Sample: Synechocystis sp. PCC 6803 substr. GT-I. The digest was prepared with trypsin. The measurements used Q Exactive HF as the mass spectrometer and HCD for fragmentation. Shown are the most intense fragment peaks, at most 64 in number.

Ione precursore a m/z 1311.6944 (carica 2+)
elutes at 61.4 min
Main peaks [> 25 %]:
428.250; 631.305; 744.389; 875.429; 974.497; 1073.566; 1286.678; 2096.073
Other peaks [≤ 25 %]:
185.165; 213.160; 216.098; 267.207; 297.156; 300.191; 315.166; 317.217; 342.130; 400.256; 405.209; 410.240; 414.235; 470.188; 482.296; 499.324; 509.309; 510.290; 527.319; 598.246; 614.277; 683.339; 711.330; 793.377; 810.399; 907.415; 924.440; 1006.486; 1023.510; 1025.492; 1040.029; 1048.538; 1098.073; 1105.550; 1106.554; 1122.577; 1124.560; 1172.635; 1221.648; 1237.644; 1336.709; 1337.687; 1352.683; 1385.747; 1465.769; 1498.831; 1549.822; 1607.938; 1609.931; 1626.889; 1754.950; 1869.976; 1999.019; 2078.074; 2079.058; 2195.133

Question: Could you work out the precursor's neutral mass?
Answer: By the relation M = (m/z − 1.00728) × 2, M is 2621.374 Da.

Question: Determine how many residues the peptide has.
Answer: Its length is 23 residues.

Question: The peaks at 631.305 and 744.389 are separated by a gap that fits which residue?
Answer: The gap equals 113.084 and corresponds to leucine or isoleucine (L/I), which has a residue mass of 113.084.

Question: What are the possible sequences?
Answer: {"IVSQVPEDQQLVNVVVMLPETER": 0.99}

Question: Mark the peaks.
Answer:
185.17	a(2)
213.16	b(2)
216.10	SQ internal
297.16	VSQ-18 internal
300.19	b(3)
315.17	VSQ internal
342.13	PED internal
400.26	a(4)
405.21	y(3)
410.24	b(4)-18
414.24	VSQV internal
428.25	b(4)
470.19	PEDQ internal
499.32	a(5)
509.31	b(5)-18
510.29	b(5)-17
527.32	b(5)
598.25	PEDQQ internal
614.28	y(5)-17
631.31	y(5)
711.33	PEDQQL internal
744.39	y(6)
875.43	y(7)
974.50	y(8)
1040.03	y(18)-17^2
1048.54	y(18)^2
1073.57	y(9)
1098.07	y(19)^2
1106.55	b(10)-18
1124.56	b(10)
1172.64	y(10)
1237.64	b(11)
1286.68	y(11)
1336.71	b(12)
1385.75	y(12)
1498.83	y(13)
1549.82	b(14)
1626.89	y(14)
1754.95	y(15)
1869.98	y(16)
1999.02	y(17)
2078.07	y(18)-18
2079.06	y(18)-17
2096.07	y(18)
2195.13	y(19)

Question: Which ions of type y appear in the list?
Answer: y3, y5, y6, y7, y8, y9, y10, y11, y12, y13, y14, y15, y16, y17, y18 and y19.

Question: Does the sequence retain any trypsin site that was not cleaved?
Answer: Missed cleavages: none.

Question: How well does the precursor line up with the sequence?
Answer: The m/z calculates to 1311.6940, so the error is +0.3 ppm.